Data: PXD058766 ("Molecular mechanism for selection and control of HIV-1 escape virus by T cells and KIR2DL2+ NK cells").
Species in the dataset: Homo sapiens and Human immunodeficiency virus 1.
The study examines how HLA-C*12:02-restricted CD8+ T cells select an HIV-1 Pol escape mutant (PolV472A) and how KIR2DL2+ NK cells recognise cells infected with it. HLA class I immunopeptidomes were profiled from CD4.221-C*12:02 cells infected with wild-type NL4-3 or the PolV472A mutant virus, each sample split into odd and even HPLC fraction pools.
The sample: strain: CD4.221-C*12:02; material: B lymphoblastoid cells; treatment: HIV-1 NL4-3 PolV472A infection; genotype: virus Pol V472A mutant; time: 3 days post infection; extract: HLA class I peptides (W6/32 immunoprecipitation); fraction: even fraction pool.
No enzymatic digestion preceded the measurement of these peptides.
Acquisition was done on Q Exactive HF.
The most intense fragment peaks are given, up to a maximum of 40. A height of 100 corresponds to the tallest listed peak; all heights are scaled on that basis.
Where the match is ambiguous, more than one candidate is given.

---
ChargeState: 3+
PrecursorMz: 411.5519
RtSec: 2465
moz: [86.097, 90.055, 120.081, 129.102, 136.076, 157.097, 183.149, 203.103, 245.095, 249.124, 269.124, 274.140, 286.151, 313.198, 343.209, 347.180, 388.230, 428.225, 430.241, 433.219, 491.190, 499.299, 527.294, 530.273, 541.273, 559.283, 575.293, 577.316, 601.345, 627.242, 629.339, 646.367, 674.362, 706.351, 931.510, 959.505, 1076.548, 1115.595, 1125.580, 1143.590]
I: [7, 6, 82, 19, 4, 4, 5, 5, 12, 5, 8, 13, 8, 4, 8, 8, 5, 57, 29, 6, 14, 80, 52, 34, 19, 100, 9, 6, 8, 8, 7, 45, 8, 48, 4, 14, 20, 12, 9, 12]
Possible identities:
  GVRDVFERPSA, probability 0.99
Theoretical neutral mass: 1231.6309 Da
Precursor mass error: +2.4 ppm
Intensity explained: 85%
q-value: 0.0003
Protein: Microfibrillar-associated protein 1 (MFAP1, P55081)
Position in protein: 423-433
Neutral mass: 1231.634 Da
Stretches of unproven order: G1-V2, P9-S10
Peak annotations:
90.055 → y1
274.140 → y3
430.241 → y4
559.283 → y5
706.351 → y6
1076.548 → y9
157.097 → b2
313.198 → b3
428.225 → b4
527.294 → b5
674.362 → b6
959.505 → b8
1143.590 → b10
541.273 → y5-18
1125.580 → b10-18
129.102 → a2
499.299 → a5
646.367 → a6
931.510 → a8
1115.595 → a10
286.151 → internal-ER
433.219 → internal-FER
530.273 → internal-FERP
120.081 → immonium F